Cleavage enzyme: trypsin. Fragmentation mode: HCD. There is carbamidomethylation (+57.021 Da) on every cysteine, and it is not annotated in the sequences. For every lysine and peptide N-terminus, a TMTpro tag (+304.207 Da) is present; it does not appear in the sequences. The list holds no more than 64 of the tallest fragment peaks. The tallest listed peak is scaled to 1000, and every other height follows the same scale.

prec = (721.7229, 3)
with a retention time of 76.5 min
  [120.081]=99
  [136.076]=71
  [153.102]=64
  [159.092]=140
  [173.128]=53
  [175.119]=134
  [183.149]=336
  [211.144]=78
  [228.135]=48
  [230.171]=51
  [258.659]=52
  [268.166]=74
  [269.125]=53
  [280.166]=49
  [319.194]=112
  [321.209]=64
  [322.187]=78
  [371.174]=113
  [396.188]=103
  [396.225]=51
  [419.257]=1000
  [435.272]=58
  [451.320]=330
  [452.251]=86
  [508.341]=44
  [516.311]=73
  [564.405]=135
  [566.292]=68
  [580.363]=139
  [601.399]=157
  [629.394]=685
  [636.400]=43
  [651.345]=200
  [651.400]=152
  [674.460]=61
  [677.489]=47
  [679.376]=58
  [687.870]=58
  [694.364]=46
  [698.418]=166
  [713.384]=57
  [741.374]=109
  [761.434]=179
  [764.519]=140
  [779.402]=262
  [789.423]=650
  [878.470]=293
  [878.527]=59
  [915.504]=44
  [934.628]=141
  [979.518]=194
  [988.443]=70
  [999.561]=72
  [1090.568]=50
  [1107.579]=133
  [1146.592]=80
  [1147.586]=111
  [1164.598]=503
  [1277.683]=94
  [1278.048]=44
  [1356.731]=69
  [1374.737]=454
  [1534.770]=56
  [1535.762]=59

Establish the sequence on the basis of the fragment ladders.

In neutral form, the 3+ precursor at m/z 721.7229 has a mass of 2162.147 Da.

For the y series, read from the C-terminus and start from water plus a proton (19.018):
y1 175.119: +156.101 = R
y2 322.187: +147.068 = F
y3 435.272: +113.085 = L/I
y5 651.345: +216.073 = possibly D + T, or E + S (order not shown)
y6 779.402: +128.057 = Q
y7 878.470: +99.068 = V
y8 979.518: +101.048 = T
y9 1107.579: +128.061 = Q
y10 1164.598: +57.019 = G
y11 1277.683: +113.085 = L/I
y12 1374.737: +97.054 = P
y13 1534.770: +160.033 = C(+57.02)
MH+ exceeds the last y ion by 628.38, corresponding to a gap (residues unknown)

b series, N-terminal end first, starting from the mass of a proton (1.007):
b1 419.257: +418.250 = N with the terminal +304.21
b2 516.311: +97.054 = P
b3 629.394: +113.083 = L/I
b4 789.423: +160.029 = C(+57.02)
b6 999.561: +210.138 = possibly L/I + P (order not shown)

The steps fix NPLCPLGQTVQ<216.073>LFR, where a mass stands for residues that they leave open. L stands for leucine or isoleucine, which have the same mass.

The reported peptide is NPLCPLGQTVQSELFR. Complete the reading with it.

The gap of 216.073 is SE, calculated 216.075.
Its calculated mass is 2162.148 Da, and the precursor gives 2162.147.

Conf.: 99%
Ions assigned:
120.081: imm(F)
175.119: y1
183.149: int(PL-CO)
211.144: int(PL)
228.135: int(VQ)
268.166: int(PLG)
322.187: y2
371.174: int(PLC)
396.225: int(PLGQ)
419.257: b1
435.272: y3
516.311: b2
601.399: a3
629.394: b3
651.345: y5
687.870: y12(2+)
761.434: a4
779.402: y6
789.423: b4
878.470: y7
979.518: y8
999.561: b6
1107.579: y9
1146.592: y10-H2O
1147.586: y10-H2O isotope
1164.598: y10
1277.683: y11
1356.731: y12-H2O
1374.737: y12
1534.770: y13
1535.762: y13 isotope